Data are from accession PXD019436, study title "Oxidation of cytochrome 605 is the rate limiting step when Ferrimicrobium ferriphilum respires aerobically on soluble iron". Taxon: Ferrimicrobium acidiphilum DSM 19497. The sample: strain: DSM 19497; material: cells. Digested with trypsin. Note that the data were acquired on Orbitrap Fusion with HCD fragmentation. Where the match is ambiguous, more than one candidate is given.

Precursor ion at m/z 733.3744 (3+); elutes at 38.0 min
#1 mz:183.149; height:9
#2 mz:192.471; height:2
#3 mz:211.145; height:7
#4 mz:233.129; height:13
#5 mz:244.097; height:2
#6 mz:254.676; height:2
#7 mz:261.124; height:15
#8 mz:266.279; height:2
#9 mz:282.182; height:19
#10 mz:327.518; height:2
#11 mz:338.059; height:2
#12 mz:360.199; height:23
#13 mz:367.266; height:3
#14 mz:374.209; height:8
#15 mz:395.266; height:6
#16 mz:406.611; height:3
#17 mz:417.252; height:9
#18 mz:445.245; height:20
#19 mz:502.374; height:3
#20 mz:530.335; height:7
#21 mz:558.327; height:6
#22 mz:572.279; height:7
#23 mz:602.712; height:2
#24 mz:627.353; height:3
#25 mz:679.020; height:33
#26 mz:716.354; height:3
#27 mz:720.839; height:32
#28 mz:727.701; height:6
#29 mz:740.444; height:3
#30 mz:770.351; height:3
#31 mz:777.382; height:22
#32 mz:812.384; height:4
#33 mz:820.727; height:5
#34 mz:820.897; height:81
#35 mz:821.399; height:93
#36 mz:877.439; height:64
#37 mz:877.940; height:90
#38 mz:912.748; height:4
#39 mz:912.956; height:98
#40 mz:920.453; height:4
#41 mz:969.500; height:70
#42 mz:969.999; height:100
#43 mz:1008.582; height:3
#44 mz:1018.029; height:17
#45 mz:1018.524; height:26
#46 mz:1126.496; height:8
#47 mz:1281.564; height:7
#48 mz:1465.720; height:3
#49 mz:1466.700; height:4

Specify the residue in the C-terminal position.
It is arginine (R).

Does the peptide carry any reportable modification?
No, there is none to report.

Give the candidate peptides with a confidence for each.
{"YPLAISLGTRPMYYPDGGAR": "99%"}

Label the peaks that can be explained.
{"183.149": "int(PL-CO)", "211.145": "int(PL)", "233.129": "a2", "261.124": "b2", "282.182": "int(PLA)", "360.199": "y4", "374.209": "b3", "395.266": "int(PLAI)", "417.252": "a4", "445.245": "b4", "530.335": "a5", "558.327": "b5", "572.279": "y6", "627.353": "b6-H2O", "679.020": "y19³⁺", "720.839": "y13²⁺", "727.701": "parent-NH3³⁺", "777.382": "y14²⁺", "812.384": "y15-NH3²⁺", "820.897": "y15²⁺", "821.399": "y15²⁺ isotope", "877.439": "y16²⁺", "877.940": "y16²⁺ isotope", "912.956": "y17²⁺", "969.500": "y18²⁺", "969.999": "y18²⁺ isotope", "1018.029": "y19²⁺", "1018.524": "y19²⁺ isotope", "1126.496": "y10"}